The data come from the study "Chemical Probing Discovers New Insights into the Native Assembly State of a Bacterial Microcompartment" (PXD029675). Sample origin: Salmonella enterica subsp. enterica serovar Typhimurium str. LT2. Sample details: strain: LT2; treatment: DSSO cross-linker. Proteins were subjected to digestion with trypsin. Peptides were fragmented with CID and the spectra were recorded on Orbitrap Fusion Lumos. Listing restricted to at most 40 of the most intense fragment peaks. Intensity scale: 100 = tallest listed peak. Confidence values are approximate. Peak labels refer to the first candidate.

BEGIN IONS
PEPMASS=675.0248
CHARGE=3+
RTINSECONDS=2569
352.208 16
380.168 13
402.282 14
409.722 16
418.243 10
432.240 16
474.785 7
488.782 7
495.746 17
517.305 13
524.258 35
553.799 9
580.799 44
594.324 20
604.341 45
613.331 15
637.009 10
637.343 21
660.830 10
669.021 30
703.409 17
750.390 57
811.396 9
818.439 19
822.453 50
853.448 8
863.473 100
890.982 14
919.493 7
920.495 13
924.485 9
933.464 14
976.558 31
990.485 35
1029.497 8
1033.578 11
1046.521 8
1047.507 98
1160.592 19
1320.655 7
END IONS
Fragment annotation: y3 (402.282), y4 (517.305), y5 (604.341), y6 (703.409), y6^2 (352.208), y7 (818.439), y7^2 (409.722), y8 (933.464), y9 (990.485), y9^2 (495.746), y10 (1047.507), y10^2 (524.258), y11 (1160.592), y11^2 (580.799), y12^2 (637.343), y16^2 (822.453), y17^2 (890.982), y18^2 (919.493), y18^3 (613.331), y19^3 (637.009), b5 (380.168), b9 (750.390), b10 (863.473), b10^2 (432.240), b11 (976.558), b11^2 (488.782), b12 (1033.578), b15 (1320.655), b15^2 (660.830), b18^2 (811.396), y10-H2O (1029.497), p-H2O^3 (669.021)
Call: GGAGHGSLIILGGN(deam)DVSDVKR (99%)
Elemental formula: C85H143N27O30
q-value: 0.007
Order not shown by the fragments: G6-I9, V19-R21